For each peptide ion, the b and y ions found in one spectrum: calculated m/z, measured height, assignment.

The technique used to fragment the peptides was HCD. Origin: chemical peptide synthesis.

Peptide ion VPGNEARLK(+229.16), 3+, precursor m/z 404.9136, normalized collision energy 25
197.128 | 3 b2
358.753 | 12 y4++
376.276 | 5 y1
423.274 | 2 y5++
480.295 | 8 y6++
489.360 | 2 y2
508.806 | 66 y7++
557.333 | 100 y8++

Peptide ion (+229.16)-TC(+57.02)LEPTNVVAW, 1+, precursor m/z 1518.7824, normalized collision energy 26
331.218 | 2 b1
491.249 | 5 b2
604.333 | 12 b3
733.375 | 91 b4
786.414 | 11 y7
830.428 | 3 b5
915.457 | 3 y8
931.476 | 15 b6
1045.519 | 37 b7
1144.587 | 89 b8
1188.572 | 2 y10
1243.655 | 100 b9
1314.693 | 92 b10

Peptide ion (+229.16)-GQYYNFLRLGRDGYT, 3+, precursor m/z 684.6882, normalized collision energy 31
578.314 | 100 b3
636.340 | 50 b8++
668.300 | 50 y6
741.377 | 50 b4
781.384 | 50 y7
855.420 | 100 b5

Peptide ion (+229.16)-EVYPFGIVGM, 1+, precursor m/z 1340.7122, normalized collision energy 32
306.148 | 2 y3
359.213 | 28 b1
458.281 | 53 b2
621.345 | 100 b3
718.397 | 8 b4
720.375 | 14 y7
865.466 | 22 b5
883.438 | 8 y8
922.487 | 51 b6
1035.571 | 46 b7
1134.640 | 24 b8
1191.661 | 8 b9

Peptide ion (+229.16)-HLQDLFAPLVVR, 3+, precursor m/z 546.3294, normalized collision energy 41
175.119 | 18 y1
184.118 | 3 b1++
240.660 | 3 b2++
274.187 | 5 y2
292.200 | 10 y5++
304.690 | 21 b3++
362.203 | 100 b4++
367.229 | 56 b1
373.256 | 14 y3
418.745 | 3 b5++
480.313 | 31 b2
486.340 | 17 y4
583.393 | 55 y5
608.372 | 8 b3
654.430 | 26 y6
723.399 | 60 b4
801.498 | 26 y7
836.483 | 12 b5
914.582 | 4 y8
983.551 | 3 b6
1029.609 | 4 y9

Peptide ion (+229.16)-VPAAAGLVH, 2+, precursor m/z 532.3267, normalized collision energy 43
156.077 | 100 y1
255.145 | 12 y2
329.239 | 55 b1
425.251 | 1 y4
426.291 | 3 b2
497.328 | 14 b3
568.366 | 31 b4
639.403 | 17 b5
696.424 | 71 b6
809.508 | 15 b7